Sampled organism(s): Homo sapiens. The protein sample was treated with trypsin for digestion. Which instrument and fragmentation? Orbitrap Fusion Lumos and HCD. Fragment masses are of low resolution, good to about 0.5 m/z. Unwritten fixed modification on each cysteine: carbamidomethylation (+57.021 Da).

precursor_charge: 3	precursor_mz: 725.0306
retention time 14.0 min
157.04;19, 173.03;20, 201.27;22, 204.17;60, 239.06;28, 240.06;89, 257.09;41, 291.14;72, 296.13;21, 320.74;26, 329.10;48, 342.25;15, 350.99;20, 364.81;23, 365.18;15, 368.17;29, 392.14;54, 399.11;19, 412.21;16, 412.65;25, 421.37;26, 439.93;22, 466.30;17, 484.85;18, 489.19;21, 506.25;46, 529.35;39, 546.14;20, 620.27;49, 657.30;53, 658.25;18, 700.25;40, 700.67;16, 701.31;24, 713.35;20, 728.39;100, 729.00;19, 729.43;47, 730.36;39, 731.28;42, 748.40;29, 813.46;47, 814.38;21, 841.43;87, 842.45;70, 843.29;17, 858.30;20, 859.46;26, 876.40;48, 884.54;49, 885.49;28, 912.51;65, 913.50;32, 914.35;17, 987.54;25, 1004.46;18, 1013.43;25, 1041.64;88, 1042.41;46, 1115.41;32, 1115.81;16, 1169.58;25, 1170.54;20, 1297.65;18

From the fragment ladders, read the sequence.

For precursor m/z 725.0306 and charge 3+: neutral mass 2172.070 Da.

The y ions, taken from the C-terminus, build up from water plus a proton (19.018):
y2 204.17: +185.15 = tentatively A + N, or G + K/Q, order unknown
y3 291.14: +86.97 = S
y4 392.14: +101.00 = T
y5 506.25: +114.11 = N
y6 620.27: +114.02 = N
y7 748.40: +128.13 = K/Q
y8 876.40: +128.00 = K/Q
y9 1004.46: +128.06 = K/Q
End of the y ladder to MH+: 1168.62 = residues not identified by this step

b series, reading in from the N-terminus, initial value a proton (1.007):
b(n) 529.35: +528.34 = residues not identified by this step
b(n) 657.30: +127.95 = K/Q
b(n) 728.39: +71.09 = A
b(n) 841.43: +113.04 = L/I
b(n) 912.51: +71.08 = A
b(n) 1041.64: +129.13 = E
b(n) 1169.58: +127.94 = K/Q
b(n) 1297.65: +128.07 = K/Q

That gives {528.34}(K/Q)ALAE(K/Q)(K/Q)(K/Q)(K/Q)NNTS{185.15}; these steps do not settle the rest. Any L could be I.

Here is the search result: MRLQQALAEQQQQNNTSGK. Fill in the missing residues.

Gap 528.34 -> MRLQ (528.284)
Gap 185.15 -> GK (185.116)
Peptide mass: 2172.071 Da (calculated).

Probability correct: 99%
What each peak is: {"201.27": "b(3)^2+", "204.17": "y(2)", "291.14": "y(3)", "329.10": "b(5)^2+", "364.81": "b(6)^2+", "392.14": "y(4)", "421.37": "b(7)^2+", "489.19": "y(5)-NH3", "506.25": "y(5)", "529.35": "b(4)", "620.27": "y(6)", "657.30": "b(5)", "658.25": "b(5) isotope", "713.35": "b(12)^2+", "728.39": "b(6)", "731.28": "y(7)-NH3", "748.40": "y(7)", "841.43": "b(7)", "858.30": "y(8)-H2O", "859.46": "y(8)-NH3", "876.40": "y(8)", "912.51": "b(8)", "913.50": "b(8) isotope", "1004.46": "y(9)", "1041.64": "b(9)", "1169.58": "b(10)", "1170.54": "b(10) isotope", "1297.65": "b(11)"}